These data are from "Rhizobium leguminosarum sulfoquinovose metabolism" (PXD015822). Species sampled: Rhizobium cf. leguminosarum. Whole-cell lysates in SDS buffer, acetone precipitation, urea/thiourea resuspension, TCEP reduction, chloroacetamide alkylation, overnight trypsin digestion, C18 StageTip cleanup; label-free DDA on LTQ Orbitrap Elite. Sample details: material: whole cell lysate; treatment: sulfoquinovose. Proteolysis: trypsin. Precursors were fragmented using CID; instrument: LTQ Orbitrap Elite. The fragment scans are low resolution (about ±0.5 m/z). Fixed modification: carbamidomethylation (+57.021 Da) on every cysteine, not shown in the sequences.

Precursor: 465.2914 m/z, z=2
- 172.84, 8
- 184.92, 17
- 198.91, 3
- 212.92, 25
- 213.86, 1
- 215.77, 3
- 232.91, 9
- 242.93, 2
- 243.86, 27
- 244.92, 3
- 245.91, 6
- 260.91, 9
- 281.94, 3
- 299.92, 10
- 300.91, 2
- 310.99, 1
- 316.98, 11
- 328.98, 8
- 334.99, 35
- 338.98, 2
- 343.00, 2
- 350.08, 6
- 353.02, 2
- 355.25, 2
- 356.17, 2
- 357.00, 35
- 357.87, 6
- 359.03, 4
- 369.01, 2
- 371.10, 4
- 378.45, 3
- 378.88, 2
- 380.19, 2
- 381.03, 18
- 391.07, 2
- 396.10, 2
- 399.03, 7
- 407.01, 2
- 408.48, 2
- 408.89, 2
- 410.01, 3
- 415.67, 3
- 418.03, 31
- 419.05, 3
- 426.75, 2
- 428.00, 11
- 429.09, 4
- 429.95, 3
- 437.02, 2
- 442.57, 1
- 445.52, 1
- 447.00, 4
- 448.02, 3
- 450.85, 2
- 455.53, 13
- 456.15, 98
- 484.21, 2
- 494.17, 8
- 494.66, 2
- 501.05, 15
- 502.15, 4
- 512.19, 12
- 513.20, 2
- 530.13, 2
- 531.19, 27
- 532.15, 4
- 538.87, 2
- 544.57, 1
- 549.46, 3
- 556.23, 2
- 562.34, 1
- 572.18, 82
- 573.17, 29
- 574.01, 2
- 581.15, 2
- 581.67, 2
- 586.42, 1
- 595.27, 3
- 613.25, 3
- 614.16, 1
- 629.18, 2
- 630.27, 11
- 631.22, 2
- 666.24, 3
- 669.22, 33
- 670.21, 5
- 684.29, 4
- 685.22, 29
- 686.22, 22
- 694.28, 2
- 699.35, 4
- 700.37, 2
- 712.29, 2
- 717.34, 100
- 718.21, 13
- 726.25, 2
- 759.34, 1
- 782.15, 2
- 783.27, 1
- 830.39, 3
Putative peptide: VLSVLTAAR [high]
Elemental formula: C41H76N12O12; Monoisotopic mass: 928.5706 Da; Precursor error: -2.5 ppm; Matched intensity: 46%; Bond coverage: 7 of 8; Observed mass: 928.568 Da
Fragment ions:
m/z 184.92: a2
m/z 212.92: b2
m/z 245.91: y2
m/z 281.94: b3-18
m/z 299.92: b3 or y3-17
m/z 316.98: y3
m/z 371.10: a4
m/z 381.03: b4-18
m/z 399.03: b4
m/z 418.03: y4
m/z 419.05: y4 13C
m/z 456.15: parent-18^2+
m/z 484.21: a5
m/z 494.17: b5-18
m/z 512.19: b5
m/z 531.19: y5
m/z 532.15: y5 13C
m/z 595.27: b6-18
m/z 630.27: y6
m/z 631.22: y6 13C
m/z 666.24: b7-18
m/z 684.29: b7
m/z 717.34: y7
m/z 718.21: y7 13C
m/z 830.39: y8